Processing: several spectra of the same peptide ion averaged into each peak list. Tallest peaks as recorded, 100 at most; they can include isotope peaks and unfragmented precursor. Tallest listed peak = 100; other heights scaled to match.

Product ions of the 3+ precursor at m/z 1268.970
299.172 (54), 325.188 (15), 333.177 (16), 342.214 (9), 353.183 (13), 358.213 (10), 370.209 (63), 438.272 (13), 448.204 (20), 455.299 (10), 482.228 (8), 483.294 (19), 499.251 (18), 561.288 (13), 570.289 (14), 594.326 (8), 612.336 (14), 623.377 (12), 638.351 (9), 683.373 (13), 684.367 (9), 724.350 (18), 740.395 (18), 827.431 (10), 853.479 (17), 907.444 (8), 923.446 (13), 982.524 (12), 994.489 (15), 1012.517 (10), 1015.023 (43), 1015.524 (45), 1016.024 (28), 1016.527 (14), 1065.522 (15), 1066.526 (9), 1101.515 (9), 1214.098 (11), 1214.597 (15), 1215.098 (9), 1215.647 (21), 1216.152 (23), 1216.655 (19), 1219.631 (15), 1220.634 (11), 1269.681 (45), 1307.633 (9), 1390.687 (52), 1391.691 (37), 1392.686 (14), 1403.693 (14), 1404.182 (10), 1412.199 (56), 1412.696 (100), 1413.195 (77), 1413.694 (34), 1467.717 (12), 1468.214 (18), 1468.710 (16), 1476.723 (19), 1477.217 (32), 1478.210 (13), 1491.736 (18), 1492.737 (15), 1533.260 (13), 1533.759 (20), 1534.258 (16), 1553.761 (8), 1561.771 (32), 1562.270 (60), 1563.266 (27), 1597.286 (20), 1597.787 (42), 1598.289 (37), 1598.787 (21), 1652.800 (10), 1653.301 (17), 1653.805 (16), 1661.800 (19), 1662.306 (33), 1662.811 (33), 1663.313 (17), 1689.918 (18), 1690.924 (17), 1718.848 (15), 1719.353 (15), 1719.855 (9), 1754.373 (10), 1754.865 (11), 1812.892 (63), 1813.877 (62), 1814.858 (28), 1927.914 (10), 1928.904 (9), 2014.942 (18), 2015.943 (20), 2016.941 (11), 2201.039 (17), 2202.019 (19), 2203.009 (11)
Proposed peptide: GQIAIEAGLEPLADLLWSDPSHTPEVAAAQYIDADK
How sure: secure, 99%
Modified residues: none | Theoretical neutral mass: 3803.8894 Da | Matched intensity: 73% | Bonds covered: 21 of 35 | Stretches of unproven order: G1-I3, P11-D14, L15-W17, P20-H22, P24-V26, A29-Q30, A34-K36
Matched peaks: 333.177 -> y3; 448.204 -> y4; 561.288 -> y5; 724.350 -> y6; 923.446 -> y8; 994.489 -> y9; 1065.522 -> y10; 1390.687 -> y13; 1491.736 -> y14; 1812.892 -> y17; 1927.914 -> y18; 2014.942 -> y19; 1214.098 -> y22(2+); 1412.199 -> y26(2+); 1476.723 -> y27(2+); 1533.260 -> y28(2+); 1561.771 -> y29(2+); 1597.286 -> y30(2+); 1661.800 -> y31(2+); 299.172 -> b3; 370.209 -> b4; 483.294 -> b5; 612.336 -> b6; 683.373 -> b7; 740.395 -> b8; 853.479 -> b9; 982.524 -> b10; 1403.693 -> y26-NH3(2+); 1467.717 -> y27-H2O(2+); 1652.800 -> y31-H2O(2+); 353.183 -> b4-NH3; 594.326 -> b6-H2O; 342.214 -> a4; 455.299 -> a5; 623.377 -> internal PLADLL; 684.367 -> b7 M+1; 1066.526 -> y10 M+1; 1214.597 -> y22(2+) M+1; 1215.098 -> y22(2+) M+2; 1391.691 -> y13 M+1; 1392.686 -> y13 M+2; 1404.182 -> y26-NH3(2+) M+1; 1412.696 -> y26(2+) M+1; 1413.195 -> y26(2+) M+2; 1413.694 -> y26(2+) M+3; 1468.214 -> y27-H2O(2+) M+1; 1468.710 -> y27-H2O(2+) M+2; 1477.217 -> y27(2+) M+1; 1492.737 -> y14 M+1; 1533.759 -> y28(2+) M+1; 1534.258 -> y28(2+) M+2; 1562.270 -> y29(2+) M+1; 1597.787 -> y30(2+) M+1; 1598.289 -> y30(2+) M+2; 1598.787 -> y30(2+) M+3; 1653.301 -> y31-H2O(2+) M+1; 1653.805 -> y31-H2O(2+) M+2; 1662.306 -> y31(2+) M+1; 1662.811 -> y31(2+) M+2; 1663.313 -> y31(2+) M+3; 1813.877 -> y17 M+1; 1814.858 -> y17 M+2; 1928.904 -> y18 M+1; 2015.943 -> y19 M+1; 2016.941 -> y19 M+2

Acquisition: The sample analysed here came from Escherichia coli. MS/MS fragmentation: HCD.